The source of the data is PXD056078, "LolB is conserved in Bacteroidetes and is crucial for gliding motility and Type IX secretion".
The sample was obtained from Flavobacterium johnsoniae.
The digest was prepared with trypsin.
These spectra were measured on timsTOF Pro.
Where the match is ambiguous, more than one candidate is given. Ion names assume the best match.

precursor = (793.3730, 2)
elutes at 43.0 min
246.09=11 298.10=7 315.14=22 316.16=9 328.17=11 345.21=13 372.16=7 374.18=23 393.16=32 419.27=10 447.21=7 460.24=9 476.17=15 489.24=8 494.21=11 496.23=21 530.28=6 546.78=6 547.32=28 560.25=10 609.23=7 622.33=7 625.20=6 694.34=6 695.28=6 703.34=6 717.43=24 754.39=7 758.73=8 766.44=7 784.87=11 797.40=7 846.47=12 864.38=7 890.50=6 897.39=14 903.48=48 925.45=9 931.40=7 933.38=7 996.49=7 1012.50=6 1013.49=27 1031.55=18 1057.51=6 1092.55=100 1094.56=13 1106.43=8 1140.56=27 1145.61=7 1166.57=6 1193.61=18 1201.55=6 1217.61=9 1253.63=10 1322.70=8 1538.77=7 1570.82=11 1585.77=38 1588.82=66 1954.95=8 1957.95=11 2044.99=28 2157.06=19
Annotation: 345.21 -> y3 +PTK | 460.24 -> y4 +D | 694.34 -> y6 +FS | 1092.55 -> y10 | 546.78 -> y10²⁺ | 1193.61 -> y11 +T | 246.09 -> b2 +MN | 393.16 -> b3 +F | 494.21 -> b4 +T | 489.24 -> y9-H2O²⁺ | 784.87 -> parent-NH3²⁺
Sequences that fit:
1. MNFTPSLTFSDPTK	fairly confident
PTMs: none
Molecular formula: C71H108N16O23S
Monoisotopic mass: 1584.7494 Da
Matched intensity: 24%
Backbone bonds with an ion: 6 of 13
From protein: Starch-binding associating with outer membrane (SAMN05444388_11244, A0A1M5TV85)
Residues: 425-438
Observed mass: 1584.731 Da